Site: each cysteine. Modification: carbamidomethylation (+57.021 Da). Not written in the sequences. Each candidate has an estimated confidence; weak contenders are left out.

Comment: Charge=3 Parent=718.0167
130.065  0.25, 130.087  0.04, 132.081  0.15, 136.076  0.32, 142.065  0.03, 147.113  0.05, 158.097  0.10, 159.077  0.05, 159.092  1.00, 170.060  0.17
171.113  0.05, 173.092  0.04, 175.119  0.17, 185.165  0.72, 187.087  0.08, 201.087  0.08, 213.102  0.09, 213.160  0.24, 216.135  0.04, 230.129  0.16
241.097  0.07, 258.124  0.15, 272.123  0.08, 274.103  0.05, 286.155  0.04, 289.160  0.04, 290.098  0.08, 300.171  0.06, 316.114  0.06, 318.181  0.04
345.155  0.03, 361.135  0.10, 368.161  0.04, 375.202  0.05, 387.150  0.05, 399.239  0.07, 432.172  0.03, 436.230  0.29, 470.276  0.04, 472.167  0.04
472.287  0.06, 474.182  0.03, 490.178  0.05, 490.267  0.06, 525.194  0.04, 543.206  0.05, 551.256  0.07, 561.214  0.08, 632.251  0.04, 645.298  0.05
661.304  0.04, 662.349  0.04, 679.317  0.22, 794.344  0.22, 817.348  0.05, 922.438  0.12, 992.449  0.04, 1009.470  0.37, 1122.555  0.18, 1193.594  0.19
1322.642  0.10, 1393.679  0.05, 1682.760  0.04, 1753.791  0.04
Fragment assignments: immonium W = 159.092, a2 = 185.165, y8 = 1009.470, y3 = 436.230, b2 = 213.160, y6 = 794.344, y5 = 679.317, y10 = 1193.594, y9 = 1122.555, y1 = 175.119, int WA-CO = 230.129, int WA = 258.124, y7 = 922.438, int ASSD = 361.135, y11 = 1322.642, int SSD = 290.098, int AEA = 272.123, int AE = 201.087, y4 = 551.256, b3 = 399.239, int DAE = 316.114, int DAEA = 387.150, y12 = 1393.679, int SDA = 274.103, int AS = 159.077, int SK = 216.135, y15 = 1682.760, int VW = 286.155, y5-H2O = 661.304, y2 = 289.160, int AE-CO = 173.092, y16 = 1753.791, b4 = 470.276, y8-NH3 = 992.449, int WAS = 345.155
Candidate sequences:
* LVWASSDAEALSKDQDFNR [near certain, 99%]
Mods: none; Molecular formula: C93H142N26O33; Theoretical neutral mass: 2151.0233 Da; Matched intensity: 70%; Organism: Equus caballus; Measured neutral mass: 2151.028 Da; Order not fixed by the main ion series: L1-V2, S5-D7

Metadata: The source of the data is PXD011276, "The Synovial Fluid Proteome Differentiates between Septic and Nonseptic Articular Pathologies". Derived from Equus caballus. Sample details: material: synovial fluid; health: healthy; collection: post mortem, abattoir; extract: ProteoMiner low-abundance protein enrichment, on-bead tryptic digest. Protein digestion was performed with trypsin. Analysis was carried out on Q Exactive.